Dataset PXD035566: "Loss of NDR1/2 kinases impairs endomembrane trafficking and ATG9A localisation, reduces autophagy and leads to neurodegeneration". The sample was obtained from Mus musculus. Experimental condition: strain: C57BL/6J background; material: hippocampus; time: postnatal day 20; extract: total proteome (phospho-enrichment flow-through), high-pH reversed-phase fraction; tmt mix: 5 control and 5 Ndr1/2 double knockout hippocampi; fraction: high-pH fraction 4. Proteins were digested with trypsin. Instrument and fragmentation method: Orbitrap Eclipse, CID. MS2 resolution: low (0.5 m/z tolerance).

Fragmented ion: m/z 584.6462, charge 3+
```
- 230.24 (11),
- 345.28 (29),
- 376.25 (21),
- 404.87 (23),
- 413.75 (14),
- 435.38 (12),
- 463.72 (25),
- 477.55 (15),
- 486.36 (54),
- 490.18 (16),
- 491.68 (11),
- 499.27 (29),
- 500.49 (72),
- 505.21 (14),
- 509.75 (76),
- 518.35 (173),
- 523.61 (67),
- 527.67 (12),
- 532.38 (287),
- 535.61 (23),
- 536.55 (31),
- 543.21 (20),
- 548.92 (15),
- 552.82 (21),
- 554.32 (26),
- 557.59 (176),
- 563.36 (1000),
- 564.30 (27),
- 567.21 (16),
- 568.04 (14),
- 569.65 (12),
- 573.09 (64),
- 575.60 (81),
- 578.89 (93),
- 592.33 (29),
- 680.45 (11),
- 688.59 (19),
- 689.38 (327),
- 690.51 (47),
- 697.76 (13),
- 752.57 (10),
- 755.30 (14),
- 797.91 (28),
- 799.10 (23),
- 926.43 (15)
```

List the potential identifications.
{"[TMT6plex]-QLM[Oxidation]HNGHPSEK[TMT6plex]": "high"}

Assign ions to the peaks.
345.28 y4++ | 376.25 y1 | 404.87 y5-H2O++ | 463.72 b6++ | 499.27 y7++ | 532.38 b7++ | 578.89 precursor-H2O+++ | 592.33 y3 | 689.38 y4 | 690.51 y4 13C